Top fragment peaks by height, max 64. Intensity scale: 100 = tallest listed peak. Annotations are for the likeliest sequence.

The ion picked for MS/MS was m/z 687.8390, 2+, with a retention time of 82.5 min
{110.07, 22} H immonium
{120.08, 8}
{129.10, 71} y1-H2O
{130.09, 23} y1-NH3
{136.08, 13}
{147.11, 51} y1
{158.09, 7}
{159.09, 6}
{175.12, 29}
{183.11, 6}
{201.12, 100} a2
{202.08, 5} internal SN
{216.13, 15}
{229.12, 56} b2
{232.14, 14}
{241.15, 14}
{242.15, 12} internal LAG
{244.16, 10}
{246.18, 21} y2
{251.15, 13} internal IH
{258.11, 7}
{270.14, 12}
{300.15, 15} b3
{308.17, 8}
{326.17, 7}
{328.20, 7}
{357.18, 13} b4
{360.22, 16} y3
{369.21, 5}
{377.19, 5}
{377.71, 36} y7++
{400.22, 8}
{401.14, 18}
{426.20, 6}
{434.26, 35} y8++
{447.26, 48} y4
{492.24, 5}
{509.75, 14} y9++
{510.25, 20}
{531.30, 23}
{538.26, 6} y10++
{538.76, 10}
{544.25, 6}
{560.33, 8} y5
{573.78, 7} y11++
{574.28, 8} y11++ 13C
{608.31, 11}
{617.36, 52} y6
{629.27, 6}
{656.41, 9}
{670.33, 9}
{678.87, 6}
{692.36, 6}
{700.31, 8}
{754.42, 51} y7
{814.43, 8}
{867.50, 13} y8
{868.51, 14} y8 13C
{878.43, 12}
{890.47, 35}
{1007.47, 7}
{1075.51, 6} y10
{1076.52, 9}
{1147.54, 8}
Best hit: DLAGC(triox)IHGLSNVK
Conf.: 90%
Mods: trioxidation on C5
Calculated mass: 1373.6609 Da
Mass error: +1.8 ppm
Matched intensity: 64%
Bond coverage: 11 of 12
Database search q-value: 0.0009
Protein match: Isocitrate dehydrogenase [NADP], mitochondrial (Idh2, P54071)
Location: 414-426
Species: Mus musculus
Residues whose order the peaks leave open: D1-L2

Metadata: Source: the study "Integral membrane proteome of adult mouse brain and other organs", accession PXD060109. Origin (species): Mus musculus. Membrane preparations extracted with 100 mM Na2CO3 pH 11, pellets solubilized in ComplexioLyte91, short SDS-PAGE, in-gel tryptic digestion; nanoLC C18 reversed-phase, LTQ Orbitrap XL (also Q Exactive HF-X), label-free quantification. Recorded for this sample: genotype: wild type; material: kidney; extract: integral membrane fraction (carbonate-extracted); time: adult. The digesting enzyme was trypsin.